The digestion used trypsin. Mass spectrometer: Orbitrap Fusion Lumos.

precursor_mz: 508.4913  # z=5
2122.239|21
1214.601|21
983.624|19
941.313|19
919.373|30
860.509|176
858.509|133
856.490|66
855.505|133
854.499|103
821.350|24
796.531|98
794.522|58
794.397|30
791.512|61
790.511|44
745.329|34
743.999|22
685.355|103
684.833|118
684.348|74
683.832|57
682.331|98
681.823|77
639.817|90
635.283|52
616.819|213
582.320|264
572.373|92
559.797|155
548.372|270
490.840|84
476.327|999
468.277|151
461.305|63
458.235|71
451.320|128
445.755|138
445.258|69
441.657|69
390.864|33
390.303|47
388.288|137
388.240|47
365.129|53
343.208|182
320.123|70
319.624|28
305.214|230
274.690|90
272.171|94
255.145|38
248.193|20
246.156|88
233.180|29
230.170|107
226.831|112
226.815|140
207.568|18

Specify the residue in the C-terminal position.
The residue is lysine (K).

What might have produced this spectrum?
[TMTpro]-RVTNDNNNYYK[TMTpro]PK[TMTpro] [0.99]

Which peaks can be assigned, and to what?
- y2, 548.372
- intact tag, 305.214
- b8++, 616.819
- b7++, 559.797
- b5++, 445.755
- y1, 451.320
- y4++, 572.373
- y2++, 274.690
- y3++, 490.840
- int. YYK[TMTpro]P, 856.490
- b4++, 388.240

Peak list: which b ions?
b4, b5, b7 and b8.

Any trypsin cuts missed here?
1, namely after R1.

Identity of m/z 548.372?
The annotation at m/z 548.372 is y2, which stands for the last 2 residues (PK), charge 1+.